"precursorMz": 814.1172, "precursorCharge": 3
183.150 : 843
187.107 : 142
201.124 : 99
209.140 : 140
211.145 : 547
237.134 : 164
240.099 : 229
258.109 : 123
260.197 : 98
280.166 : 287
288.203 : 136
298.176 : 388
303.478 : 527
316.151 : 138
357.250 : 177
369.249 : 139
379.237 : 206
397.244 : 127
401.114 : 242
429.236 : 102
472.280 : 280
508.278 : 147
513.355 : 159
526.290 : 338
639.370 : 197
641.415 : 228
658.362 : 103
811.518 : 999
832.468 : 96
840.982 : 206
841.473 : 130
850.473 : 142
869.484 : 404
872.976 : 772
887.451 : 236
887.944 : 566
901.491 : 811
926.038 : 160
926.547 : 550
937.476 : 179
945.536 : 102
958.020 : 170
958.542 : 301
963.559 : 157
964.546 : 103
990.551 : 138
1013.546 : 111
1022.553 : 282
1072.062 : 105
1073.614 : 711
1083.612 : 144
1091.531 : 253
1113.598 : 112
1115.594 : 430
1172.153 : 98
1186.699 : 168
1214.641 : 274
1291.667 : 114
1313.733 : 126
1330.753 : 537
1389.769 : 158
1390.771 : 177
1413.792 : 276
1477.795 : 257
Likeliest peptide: PLSVELGPGIM[Oxidation]GSIFDGIQRPLK
Match probability: 0.99
Mods: oxidation on M11 | Mass error: +4.2 ppm | Bond coverage: 18 of 22 | Protein: V-type proton ATPase catalytic subunit A isoform 2 (Vha68-2, Q27331) | Organism: Drosophila melanogaster | Stretches of unproven order: P8-G9, G12-S13, G17-I18, L22-K23
Fragment ions: 811.518 y7, 183.150 a2, 901.491 y17++, 872.976 y16++, 1073.614 y9, 926.547 y8, 211.145 b2, 1330.753 y12, 1115.594 y21++, 869.484 y17-CH4SO++, 298.176 b3, 526.290 b5, 280.166 b3-H2O, 1022.553 y19++, 1413.792 y13-CH4SO, 1477.795 y13, 641.415 y5, 379.237 b4-H2O, 840.982 y16-CH4SO++, 639.370 b6, 357.250 y3, 958.020 y18++, 1186.699 y10, 926.038 y18-CH4SO++, 513.355 y4, 963.559 b10, 508.278 b5-H2O, 850.473 b9, 187.107 internal SV, 369.249 a4, 316.151 internal SVE, 990.551 y19-CH4SO++, 397.244 b4, 1313.733 y12-NH3, 1013.546 y19-H2O++, 429.236 internal LSVE, 945.536 b10-H2O, 201.124 internal LS, 260.197 y2, 1172.153 y22++, 832.468 b9-H2O

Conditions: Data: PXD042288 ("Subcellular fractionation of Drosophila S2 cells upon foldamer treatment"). Biological source: Drosophila melanogaster. Conditions of this sample: material: cultured cells; medium: Schneider's Drosophila medium; time: 48 h. The peptides result from digestion with trypsin. Spectra were acquired by HCD fragmentation; the instrument was Q Exactive HF.